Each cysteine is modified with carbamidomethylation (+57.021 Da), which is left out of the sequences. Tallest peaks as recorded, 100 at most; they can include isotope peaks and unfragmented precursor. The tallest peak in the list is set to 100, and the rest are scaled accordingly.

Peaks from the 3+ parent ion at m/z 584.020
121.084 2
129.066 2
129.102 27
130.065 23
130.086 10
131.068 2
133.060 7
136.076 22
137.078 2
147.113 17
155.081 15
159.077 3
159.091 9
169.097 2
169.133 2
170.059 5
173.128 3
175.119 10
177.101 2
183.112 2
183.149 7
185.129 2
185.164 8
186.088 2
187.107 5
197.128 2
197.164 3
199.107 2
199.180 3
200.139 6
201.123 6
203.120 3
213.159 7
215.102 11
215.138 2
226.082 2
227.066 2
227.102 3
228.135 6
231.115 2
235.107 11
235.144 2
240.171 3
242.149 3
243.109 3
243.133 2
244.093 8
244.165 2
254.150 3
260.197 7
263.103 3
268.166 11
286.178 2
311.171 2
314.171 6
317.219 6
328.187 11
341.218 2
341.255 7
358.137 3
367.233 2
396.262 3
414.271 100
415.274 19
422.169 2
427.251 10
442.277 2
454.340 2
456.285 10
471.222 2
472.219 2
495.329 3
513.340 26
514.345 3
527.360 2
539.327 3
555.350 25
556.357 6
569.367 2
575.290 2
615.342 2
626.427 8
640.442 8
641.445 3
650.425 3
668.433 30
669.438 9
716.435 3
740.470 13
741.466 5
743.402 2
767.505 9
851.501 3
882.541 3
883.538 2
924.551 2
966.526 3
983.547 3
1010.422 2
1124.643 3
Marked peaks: 147.113 -> y1 +K | 260.197 -> y2 +I | 317.219 -> y3 +G | 414.271 -> y4 +P | 513.340 -> y5 +V | 626.427 -> y6 +I | 740.470 -> y7 +N | 983.547 -> y9 +DQ | 341.255 -> b3 +KIV | 456.285 -> b4 +D | 555.350 -> b5 +V | 668.433 -> b6 +L | 767.505 -> b7 +V | 882.541 -> b8 +D | 1124.643 -> b10 +QN | 129.102 -> y1-18 | 130.086 -> y1-17 | 396.262 -> y4-18 | 851.501 -> y8-17 | 966.526 -> y9-17 | 650.425 -> b6-18 | 640.442 -> a6 | 155.081 -> PG internal | 169.133 -> VP-28 internal | 185.164 -> IV-28 internal | 187.107 -> VD-28 internal | 197.128 -> VP internal | 200.139 -> NI-28 internal | 213.159 -> IV internal | 215.102 -> VD internal | 228.135 -> NI internal | 243.109 -> QN internal | 244.093 -> DQ internal | 254.150 -> VPG internal | 268.166 -> PGI internal | 314.171 -> VDV internal | 328.187 -> IVD internal | 358.137 -> DQN internal | 367.233 -> IVPG internal | 471.222 -> DQNI internal | 415.274 -> y4 M+1 | 514.345 -> y5 M+1 | 556.357 -> b5 M+1 | 641.445 -> a6 M+1 | 669.438 -> b6 M+1 | 883.538 -> b8 M+1
Leading candidate: KIVDVLVDQNIVPGIK
Reliability: almost certain, 99%
Also possible: -
Modified residues: none; Chemical formula: C80H140N20O23; Calculated mass: 1749.0400 Da; Backbone bonds with an ion: 13 of 15; Observed mass: 1749.038 Da

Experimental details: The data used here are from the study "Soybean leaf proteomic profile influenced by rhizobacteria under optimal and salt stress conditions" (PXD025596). Sample organism: Glycine max. Conditions of this sample: material: leaf; setting: growth chamber, vermiculite; time: 28 days after planting. The protein sample was treated with trypsin for digestion. These spectra were measured on Q Exactive HF.